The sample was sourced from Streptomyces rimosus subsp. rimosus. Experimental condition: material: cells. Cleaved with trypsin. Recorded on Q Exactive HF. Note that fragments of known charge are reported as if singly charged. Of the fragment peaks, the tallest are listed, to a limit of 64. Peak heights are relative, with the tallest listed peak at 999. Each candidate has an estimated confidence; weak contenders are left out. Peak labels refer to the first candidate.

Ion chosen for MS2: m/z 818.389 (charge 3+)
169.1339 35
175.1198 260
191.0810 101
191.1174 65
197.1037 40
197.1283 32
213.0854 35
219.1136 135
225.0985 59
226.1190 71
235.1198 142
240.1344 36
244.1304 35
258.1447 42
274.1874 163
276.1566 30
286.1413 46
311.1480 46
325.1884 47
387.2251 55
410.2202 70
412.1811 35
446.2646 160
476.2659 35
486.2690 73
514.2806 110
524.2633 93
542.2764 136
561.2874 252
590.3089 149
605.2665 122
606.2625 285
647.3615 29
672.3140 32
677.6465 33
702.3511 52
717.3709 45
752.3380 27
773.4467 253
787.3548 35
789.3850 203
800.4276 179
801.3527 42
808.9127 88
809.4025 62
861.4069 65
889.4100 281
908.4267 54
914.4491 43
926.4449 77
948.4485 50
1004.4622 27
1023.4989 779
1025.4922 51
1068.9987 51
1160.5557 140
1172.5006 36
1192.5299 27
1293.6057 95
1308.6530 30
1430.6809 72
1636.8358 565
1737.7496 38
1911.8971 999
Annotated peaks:
ion	m/z
y1 +R	175.1198
y6	702.3511
y7 +S	789.3850
y8 +H	926.4449
y9 +P	1023.4989
y10 +H	1160.5557
y16	1911.8971
b2 +FA	219.1136
b5 +VSH	542.2764
b11	1293.6057
b12 +H	1430.6809
y8-H2O	908.4267
b5-H2O	524.2633
a2	191.1174
a5	514.2806
int SH-CO	197.1037
int SH	225.0985
int SGV-H2O	226.1190
int HP	235.1198
int AVS-H2O	240.1344
int SGV	244.1304
int AVS	258.1447
int PGTYWF	752.3380
Candidates, best first:
- FAVSHPGTYWFHPHSGVQQDR | 90%
Intensity explained: 49% | Backbone bonds with an ion: 8 of 20 | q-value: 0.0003 | Protein: Copper resistance protein A (copA4, A0ABY3Z7Q8) | Residues: 156-176 | Protein's organism: Streptomyces rimosus | Order not shown by the fragments: F1-A2, V3-H5, P6-F11, G16-D20